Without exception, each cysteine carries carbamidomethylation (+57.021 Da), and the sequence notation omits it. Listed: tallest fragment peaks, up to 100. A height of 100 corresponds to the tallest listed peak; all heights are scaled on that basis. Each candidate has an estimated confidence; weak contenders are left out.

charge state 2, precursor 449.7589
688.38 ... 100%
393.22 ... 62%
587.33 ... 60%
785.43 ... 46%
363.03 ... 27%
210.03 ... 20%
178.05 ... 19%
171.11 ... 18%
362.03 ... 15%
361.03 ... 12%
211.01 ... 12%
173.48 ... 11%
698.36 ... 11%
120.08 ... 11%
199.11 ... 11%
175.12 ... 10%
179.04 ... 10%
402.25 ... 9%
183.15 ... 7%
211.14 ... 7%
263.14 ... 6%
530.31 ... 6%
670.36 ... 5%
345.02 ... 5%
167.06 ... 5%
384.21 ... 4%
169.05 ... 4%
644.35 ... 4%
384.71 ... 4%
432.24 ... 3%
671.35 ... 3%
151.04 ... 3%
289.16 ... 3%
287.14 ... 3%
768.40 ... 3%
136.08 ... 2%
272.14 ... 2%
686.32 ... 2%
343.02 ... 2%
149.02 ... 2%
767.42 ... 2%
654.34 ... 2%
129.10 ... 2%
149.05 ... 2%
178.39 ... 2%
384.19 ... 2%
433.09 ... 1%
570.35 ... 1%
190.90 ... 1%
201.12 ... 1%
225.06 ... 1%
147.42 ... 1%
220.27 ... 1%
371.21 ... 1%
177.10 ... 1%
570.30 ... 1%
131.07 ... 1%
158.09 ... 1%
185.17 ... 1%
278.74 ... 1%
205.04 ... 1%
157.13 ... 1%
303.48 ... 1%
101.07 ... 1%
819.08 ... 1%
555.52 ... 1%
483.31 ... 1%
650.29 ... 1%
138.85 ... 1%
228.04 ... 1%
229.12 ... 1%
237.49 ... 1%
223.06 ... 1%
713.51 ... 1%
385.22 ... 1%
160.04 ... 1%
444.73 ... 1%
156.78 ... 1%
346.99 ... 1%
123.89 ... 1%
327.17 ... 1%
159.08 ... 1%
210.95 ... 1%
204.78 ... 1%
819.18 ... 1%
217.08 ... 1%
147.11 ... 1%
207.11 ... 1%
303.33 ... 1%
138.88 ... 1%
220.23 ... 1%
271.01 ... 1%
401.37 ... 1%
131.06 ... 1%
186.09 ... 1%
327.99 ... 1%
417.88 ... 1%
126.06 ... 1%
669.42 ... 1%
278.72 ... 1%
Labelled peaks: 175.12 -> y1 +R | 289.16 -> y2 +N | 402.25 -> y3 +L | 530.31 -> y4 +Q | 587.33 -> y5 +G | 688.38 -> y6 +T | 785.43 -> y7 +P | 393.22 -> y7++ | 211.14 -> b2 +IP | 158.09 -> y1-NH3 | 272.14 -> y2-NH3 | 385.22 -> y3-NH3 | 570.30 -> y5-NH3 | 670.36 -> y6-H2O | 671.35 -> y6-NH3 | 767.42 -> y7-H2O | 768.40 -> y7-NH3 | 384.21 -> y7-H2O++ | 384.71 -> y7-NH3++ | 183.15 -> a2 | 159.08 -> int(TG) | 171.11 -> int(PT-CO) | 186.09 -> int(GQ) | 199.11 -> int(PT) | 287.14 -> int(TGQ) | 384.19 -> int(PTGQ) | 101.07 -> Q immonium
Best candidate: IPTGQLNR [99%]
Chemical formula: C38H67N13O12
Precursor mass error: +0.0 ppm
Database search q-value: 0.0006
Species: Nitratidesulfovibrio vulgaris
Observed mass: 897.503 Da

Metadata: The sample was obtained from Nitratidesulfovibrio vulgaris str. Hildenborough. Experimental condition: strain: Hildenborough DSM 644; material: whole cell pellet; treatment: no sulfamethoxazole; dose: 0 µM; medium: hydrogen, acetate, sulfate; time: day 31, late stationary phase; extract: tryptic digest of crude extract. Peptides were produced with trypsin as the protease. Recorded with HCD fragmentation (instrument: Orbitrap Fusion).